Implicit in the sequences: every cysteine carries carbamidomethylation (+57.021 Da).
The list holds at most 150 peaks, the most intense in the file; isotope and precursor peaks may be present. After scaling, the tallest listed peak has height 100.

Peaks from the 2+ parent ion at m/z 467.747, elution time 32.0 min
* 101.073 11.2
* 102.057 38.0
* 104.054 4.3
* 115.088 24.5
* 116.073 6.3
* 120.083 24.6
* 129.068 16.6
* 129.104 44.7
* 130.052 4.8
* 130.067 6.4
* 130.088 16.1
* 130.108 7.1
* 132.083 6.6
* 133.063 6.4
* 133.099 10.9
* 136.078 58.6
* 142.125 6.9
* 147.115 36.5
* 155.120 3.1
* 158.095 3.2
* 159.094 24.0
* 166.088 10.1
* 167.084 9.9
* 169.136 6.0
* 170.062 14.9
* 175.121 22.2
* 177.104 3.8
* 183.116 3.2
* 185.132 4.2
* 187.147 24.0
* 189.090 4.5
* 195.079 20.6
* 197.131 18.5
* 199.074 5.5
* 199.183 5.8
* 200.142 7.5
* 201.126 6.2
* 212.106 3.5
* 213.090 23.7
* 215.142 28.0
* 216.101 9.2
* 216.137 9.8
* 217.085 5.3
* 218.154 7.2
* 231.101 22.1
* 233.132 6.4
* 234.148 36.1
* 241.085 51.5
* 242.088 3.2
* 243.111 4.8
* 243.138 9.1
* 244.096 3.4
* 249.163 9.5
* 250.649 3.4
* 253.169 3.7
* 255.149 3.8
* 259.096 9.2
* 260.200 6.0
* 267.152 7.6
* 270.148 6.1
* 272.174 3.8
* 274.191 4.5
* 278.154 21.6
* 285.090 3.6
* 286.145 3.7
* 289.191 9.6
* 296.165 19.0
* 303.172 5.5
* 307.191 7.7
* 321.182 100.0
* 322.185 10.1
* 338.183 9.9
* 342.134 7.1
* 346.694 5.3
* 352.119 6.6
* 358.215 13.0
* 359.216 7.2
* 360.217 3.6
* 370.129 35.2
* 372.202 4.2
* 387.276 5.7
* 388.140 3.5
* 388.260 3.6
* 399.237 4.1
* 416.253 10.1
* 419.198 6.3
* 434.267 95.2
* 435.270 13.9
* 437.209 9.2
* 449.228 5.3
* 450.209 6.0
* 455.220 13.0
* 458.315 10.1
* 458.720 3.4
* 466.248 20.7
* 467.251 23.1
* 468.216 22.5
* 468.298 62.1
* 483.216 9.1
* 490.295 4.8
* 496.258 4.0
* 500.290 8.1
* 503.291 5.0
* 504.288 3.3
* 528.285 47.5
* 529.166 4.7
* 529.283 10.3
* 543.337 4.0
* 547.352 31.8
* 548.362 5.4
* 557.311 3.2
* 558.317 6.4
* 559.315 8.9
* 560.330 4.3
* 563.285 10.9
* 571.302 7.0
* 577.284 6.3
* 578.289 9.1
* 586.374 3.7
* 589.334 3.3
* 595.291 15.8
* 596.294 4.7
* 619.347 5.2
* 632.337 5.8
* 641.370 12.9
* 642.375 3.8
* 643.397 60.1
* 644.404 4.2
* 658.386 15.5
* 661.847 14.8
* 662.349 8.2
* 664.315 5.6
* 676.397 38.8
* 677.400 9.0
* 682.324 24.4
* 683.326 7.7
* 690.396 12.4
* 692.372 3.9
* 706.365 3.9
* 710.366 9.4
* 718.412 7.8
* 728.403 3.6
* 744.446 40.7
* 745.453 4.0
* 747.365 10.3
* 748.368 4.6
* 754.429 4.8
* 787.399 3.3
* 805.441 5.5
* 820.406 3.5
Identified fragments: y1 +K 147.115; y2 +S 234.148; y3 +S 321.182; y4 +L 434.267; y5 +I 547.352; y6 +E 676.397; y7 +E 805.441; b2 +EE 259.096; b3 +E 388.140; y1-H2O 129.104; y1-NH3 130.088; y2-H2O 216.137; y3-H2O 303.172; y4-H2O 416.253; y6-H2O 658.386; b2-H2O 241.085; b3-H2O 370.129; b4-H2O 483.216; a1 102.057; a2 231.101; b2-H2O isotope 242.088; y3 isotope 322.185; y4 isotope 435.270; y6 isotope 677.400
Interpretation: EEEILSSK (confidence 0.99)
Elemental formula: C39H67N9O17
Calculated monoisotopic mass: 933.4655 Da
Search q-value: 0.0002
Observed mass: 933.479 Da

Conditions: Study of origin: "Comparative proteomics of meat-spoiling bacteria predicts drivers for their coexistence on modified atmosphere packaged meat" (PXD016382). The sample: material: bacterial cells; medium: meat simulation medium; time: exponential growth phase. The proteins were cleaved with trypsin. Acquisition details: instrument Q Exactive HF-X, fragmentation HCD.